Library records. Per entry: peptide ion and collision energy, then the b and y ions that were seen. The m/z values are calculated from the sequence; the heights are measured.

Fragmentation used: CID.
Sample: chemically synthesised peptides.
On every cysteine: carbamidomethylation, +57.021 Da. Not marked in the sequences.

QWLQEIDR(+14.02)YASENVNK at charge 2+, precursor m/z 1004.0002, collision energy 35
315.145[1] "b2"
360.224[10] "y3"
428.229[7] "b3"
462.725[2] "y8^2"
474.267[30] "y4"
542.283[3] "b8^2"
547.783[8] "y9^2"
556.288[3] "b4"
603.310[7] "y5"
605.297[1] "y10^2"
623.814[1] "b9^2"
659.333[5] "b10^2"
661.839[4] "y11^2"
685.330[10] "b5"
690.342[31] "y6"
702.849[4] "b11^2"
726.360[1] "y12^2"
761.379[14] "y7"
767.370[6] "b12^2"
790.389[4] "y13^2"
798.414[10] "b6"
824.392[17] "b13^2"
846.931[23] "y14^2"
873.926[23] "b14^2"
913.441[25] "b7"
924.442[16] "y8"
930.947[32] "b15^2"
939.971[26] "y15^2"
1083.558[11] "b8"
1094.559[100] "y9"
1209.586[18] "y10"
1246.621[24] "b9"
1317.659[43] "b10"
1322.670[18] "y11"
1404.691[8] "b11"
1451.713[12] "y12"
1533.733[47] "b12"
1579.771[8] "y13"
1647.776[8] "b13"
1692.855[3] "y14"
1746.845[30] "b14"
1860.887[3] "b15"
1878.934[2] "y15"

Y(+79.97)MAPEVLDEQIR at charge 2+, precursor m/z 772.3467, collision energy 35
288.203[3] "y2"
375.077[28] "b2"
416.262[6] "y3"
446.115[20] "b3"
501.267[1] "y8^2"
543.167[2] "b4"
545.304[28] "y4"
549.793[50] "y9^2"
585.312[56] "y10^2"
650.832[3] "y11^2"
660.331[31] "y5"
672.210[20] "b5"
872.484[14] "y7"
884.362[17] "b7"
999.389[7] "b8"
1001.526[5] "y8"
1098.579[100] "y9"
1128.432[3] "b9"
1169.616[14] "y10"
1256.490[3] "b10"
1369.575[6] "b11"

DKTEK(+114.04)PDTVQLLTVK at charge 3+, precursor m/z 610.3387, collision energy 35
230.660[2] "y4^2"
244.129[9] "b2"
246.181[3] "y2"
345.177[4] "b3"
347.229[18] "y3"
351.231[4] "y6^2"
358.682[6] "b5^2"
400.766[4] "y7^2"
407.209[4] "b6^2"
451.289[3] "y8^2"
460.313[19] "y4"
464.722[8] "b7^2"
474.219[15] "b4"
508.803[4] "y9^2"
515.246[11] "b8^2"
557.329[100] "y10^2"
564.780[44] "b9^2"
573.397[35] "y5"
628.810[9] "b10^2"
678.398[27] "y11^2"
685.352[18] "b11^2"
701.456[78] "y6"
716.357[61] "b5"
741.894[18] "b12^2"
742.920[11] "y12^2"
792.417[7] "b13^2"
793.443[30] "y13^2"
800.524[82] "y7"
813.410[5] "b6"
841.952[9] "b14^2"
857.491[3] "y14^2"
901.572[15] "y8"
928.437[8] "b7"
1016.599[4] "y9"
1029.485[3] "b8"
1113.651[11] "y10"
1128.553[4] "b9"

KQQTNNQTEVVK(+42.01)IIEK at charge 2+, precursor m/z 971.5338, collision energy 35
276.155[2] "y2"
385.219[6] "b3"
389.239[42] "y3"
472.233[2] "b8^2"
486.267[5] "b4"
500.308[2] "y8^2"
502.324[34] "y4"
536.755[4] "b9^2"
550.832[7] "y9^2"
586.289[2] "b10^2"
600.310[10] "b5"
614.861[5] "y10^2"
635.823[4] "b11^2"
671.882[4] "y11^2"
672.429[100] "y5"
714.353[14] "b6"
720.876[31] "b12^2"
728.904[8] "y12^2"
771.497[74] "y6"
777.418[19] "b13^2"
779.428[6] "y13^2"
833.960[11] "b14^2"
842.411[22] "b7"
843.457[31] "y14^2"
870.566[59] "y7"
898.481[65] "b15^2"
907.486[78] "y15^2"
943.459[44] "b8"
999.608[34] "y8"
1072.502[23] "b9"
1100.656[61] "y9"
1171.570[42] "b10"
1228.715[24] "y10"
1270.639[96] "b11"
1342.758[45] "y11"
1440.744[45] "b12"
1456.801[32] "y12"
1553.828[66] "b13"
1557.848[43] "y13"
1666.912[25] "b14"
1685.907[32] "y14"
1795.955[15] "b15"
1813.965[4] "y15"

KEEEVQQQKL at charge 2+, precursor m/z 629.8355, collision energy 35
258.145[17] "b2"
260.197[18] "y2"
372.182[4] "b6^2"
387.187[11] "b3"
388.255[15] "y3"
436.211[6] "b7^2"
436.745[2] "y7^2"
500.241[6] "b8^2"
516.314[34] "y4"
564.288[33] "b9^2"
565.788[2] "y9^2"
615.298[86] "b5"
644.373[31] "y5"
743.441[98] "y6"
871.416[50] "b7"
872.484[53] "y7"
999.474[100] "b8"
1001.526[70] "y8"
1127.569[3] "b9"
1130.569[68] "y9"